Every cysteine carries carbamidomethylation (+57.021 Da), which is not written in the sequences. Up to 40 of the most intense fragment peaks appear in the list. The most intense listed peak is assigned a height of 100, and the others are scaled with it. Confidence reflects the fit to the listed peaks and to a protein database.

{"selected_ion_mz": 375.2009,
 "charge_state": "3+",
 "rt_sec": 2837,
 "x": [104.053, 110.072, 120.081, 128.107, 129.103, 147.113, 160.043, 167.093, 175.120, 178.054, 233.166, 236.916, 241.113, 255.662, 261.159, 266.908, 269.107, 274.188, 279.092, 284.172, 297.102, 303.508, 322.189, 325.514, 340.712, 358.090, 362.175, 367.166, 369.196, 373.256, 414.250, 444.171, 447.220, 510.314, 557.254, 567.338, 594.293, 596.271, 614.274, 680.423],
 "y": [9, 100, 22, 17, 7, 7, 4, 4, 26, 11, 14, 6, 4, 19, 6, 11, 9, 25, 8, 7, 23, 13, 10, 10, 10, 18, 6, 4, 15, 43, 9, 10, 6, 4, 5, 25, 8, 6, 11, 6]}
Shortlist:
1. (fo)-MHFLGHVVR 85%
2. other 15%
PTMs: formylation on the N-terminus | Error: +4.6 ppm | Bonds covered: 8 of 8 | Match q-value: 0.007 | Protein: Phage holin family protein (KB449_06625, A0ABT6TD73) | Order taken from the database: none
Marked peaks:
y1 175.12
y2 274.19
y3 373.26
y4 510.31
y4++ 255.66
y5 567.34
y5++ 284.17
y6 680.42
y6++ 340.71
y7++ 414.25
y8+++ 322.19
b1 160.04
b2 297.10
b3 444.17
b4 557.25
b5 614.27
b2-H2O 279.09
b5-H2O 596.27
b6-H2O++ 367.17
a2 269.11
parent-H2O+++ 369.20
FL-CO internal 233.17
FL internal 261.16
imm M 104.05
imm H 110.07
imm F 120.08

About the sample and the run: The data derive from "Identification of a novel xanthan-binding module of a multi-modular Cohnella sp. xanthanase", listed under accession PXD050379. This one is from Cohnella sp. Recorded for this sample: strain: 56 VKM B-36720; genome: JAZDQE000000000; material: culture supernatant (secretome); extract: in-gel tryptic digest. Protease for the digest: trypsin. Acquired on Q Exactive HF with HCD.